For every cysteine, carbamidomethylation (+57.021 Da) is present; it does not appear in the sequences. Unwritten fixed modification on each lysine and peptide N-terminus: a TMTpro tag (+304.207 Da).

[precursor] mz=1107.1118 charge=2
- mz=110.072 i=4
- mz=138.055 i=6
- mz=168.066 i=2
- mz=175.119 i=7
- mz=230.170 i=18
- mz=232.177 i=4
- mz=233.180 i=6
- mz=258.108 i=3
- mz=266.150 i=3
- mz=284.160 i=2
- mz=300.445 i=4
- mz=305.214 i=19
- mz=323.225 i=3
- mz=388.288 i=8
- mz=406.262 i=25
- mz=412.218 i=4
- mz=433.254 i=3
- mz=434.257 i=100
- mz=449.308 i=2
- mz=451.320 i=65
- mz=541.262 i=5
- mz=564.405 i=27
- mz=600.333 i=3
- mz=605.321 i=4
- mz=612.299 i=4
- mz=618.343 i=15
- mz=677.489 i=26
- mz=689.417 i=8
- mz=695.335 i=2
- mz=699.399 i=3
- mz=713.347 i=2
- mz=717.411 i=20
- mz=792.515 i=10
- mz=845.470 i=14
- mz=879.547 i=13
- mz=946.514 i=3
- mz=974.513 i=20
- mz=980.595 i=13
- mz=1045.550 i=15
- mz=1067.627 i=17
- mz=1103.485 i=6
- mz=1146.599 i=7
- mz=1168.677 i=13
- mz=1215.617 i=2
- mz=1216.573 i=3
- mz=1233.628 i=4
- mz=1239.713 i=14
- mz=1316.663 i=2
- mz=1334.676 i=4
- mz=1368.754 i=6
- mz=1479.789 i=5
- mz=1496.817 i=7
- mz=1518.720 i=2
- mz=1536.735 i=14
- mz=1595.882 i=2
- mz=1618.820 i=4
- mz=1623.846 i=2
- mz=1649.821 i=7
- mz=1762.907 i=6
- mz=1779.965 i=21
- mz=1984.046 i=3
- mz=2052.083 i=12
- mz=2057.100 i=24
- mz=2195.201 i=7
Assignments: 434.257: b1; 451.320: y1; 564.405: y2; 677.489: y3; 406.262: a1; 1779.965: y14; 717.411: b4; 974.513: b6; 305.214: whole tag; 1067.627: y7; 1045.550: b7; 618.343: b3; 1536.735: b12; 1239.713: y9; 845.470: b5; 980.595: y6; 1168.677: y8; 879.547: y5; 792.515: y4; 689.417: a4; 1146.599: b8; 1496.817: y11; 1649.821: b13; 1368.754: y10; 1762.907: b14; 541.262: PSVQE internal; 1479.789: y11-NH3; 1334.676: b10; 412.218: PSVQ internal; 1233.628: b9; 612.299: PSVQEA internal; 258.108: QE internal; 699.399: b4-H2O; 600.333: b3-H2O; 946.514: a6; 266.150: PSV-H2O internal; 1316.663: b10-H2O; 1595.882: y12; 284.160: PSV internal; 1215.617: b9-H2O; 1518.720: b12-H2O
Peptide: EPSVQEATSTSDILK, 0.99
Precursor error: +0.3 ppm | Share of listed intensity explained: 80% | From protein: Serine/arginine repetitive matrix protein 1 (SRRM1, Q8IYB3) | Protein positions: 232-246 | Taxon: Homo sapiens | Observed mass: 2212.209 Da | Order not shown by the fragments: P2-S3

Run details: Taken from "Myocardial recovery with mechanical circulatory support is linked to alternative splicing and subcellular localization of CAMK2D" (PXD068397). Sample: Homo sapiens. Protease for the digest: trypsin. Which instrument? Q Exactive HF-X. The software merged each recognised isotope cluster into one peak at charge 1.